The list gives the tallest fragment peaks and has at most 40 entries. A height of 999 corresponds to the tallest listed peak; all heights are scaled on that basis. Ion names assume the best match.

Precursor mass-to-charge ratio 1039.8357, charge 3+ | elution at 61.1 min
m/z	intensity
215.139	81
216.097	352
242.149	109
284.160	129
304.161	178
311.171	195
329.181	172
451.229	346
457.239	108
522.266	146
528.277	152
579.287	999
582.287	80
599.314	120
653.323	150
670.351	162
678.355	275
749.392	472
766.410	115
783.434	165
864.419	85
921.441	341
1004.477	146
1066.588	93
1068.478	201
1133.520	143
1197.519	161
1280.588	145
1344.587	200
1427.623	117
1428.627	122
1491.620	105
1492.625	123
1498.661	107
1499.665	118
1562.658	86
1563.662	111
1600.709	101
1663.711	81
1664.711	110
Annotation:
internal-TL	215.14
b2	216.10
internal-LQ	242.15
y2	304.16
b3-H2O	311.17
b3	329.18
y3	451.23
b4	457.24
y4	522.27
b5	528.28
y5	579.29
b6-NH3	582.29
b6	599.31
b7-NH3	653.32
b7	670.35
y6	678.36
y7	749.39
b8-NH3	766.41
b8	783.43
y8	864.42
y9	921.44
y10-CH4SO	1004.48
b11-H2O	1066.59
y10	1068.48
y11-CH4SO	1133.52
y11	1197.52
y12-CH4SO	1280.59
y12	1344.59
y13-CH4SO	1427.62
y13-CH4SO 13C	1428.63
y13	1491.62
y13 13C	1492.63
y14-CH4SO	1498.66
y14-CH4SO 13C	1499.67
y14	1562.66
y14 13C	1563.66
y15	1663.71
y15 13C	1664.71
Candidates, best first:
1. NTLQAAALSTILEQTAM[+15.9949]FEM[+15.9949]GDAVGAFER 0.99
PTMs: oxidation on M17 and oxidation on M20
Mass error: +1.9 ppm
Explained intensity: 97%
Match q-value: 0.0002
Protein: Methyl-coenzyme M reductase I subunit beta (mcrB, O27236)
Position in protein: 207-235
Species: Methanothermobacter thermautotrophicus

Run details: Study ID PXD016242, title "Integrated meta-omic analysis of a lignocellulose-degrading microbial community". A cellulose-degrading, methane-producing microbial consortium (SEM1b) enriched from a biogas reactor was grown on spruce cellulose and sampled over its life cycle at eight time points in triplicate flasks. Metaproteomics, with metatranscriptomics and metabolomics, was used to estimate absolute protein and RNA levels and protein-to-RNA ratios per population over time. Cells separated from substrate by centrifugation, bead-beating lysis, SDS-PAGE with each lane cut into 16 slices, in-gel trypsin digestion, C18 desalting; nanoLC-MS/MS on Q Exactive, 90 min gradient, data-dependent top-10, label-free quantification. Experimental condition: organism: SEM1b microbial consortium (Ruminiclostridium thermocellum, Coprothermobacter proteolyticus, Methanothermobacter thermautotrophicus and others); material: cells from culture; medium: spruce cellulose medium; time: 18 h. Digestion was done with trypsin. Measured on Q Exactive (HCD).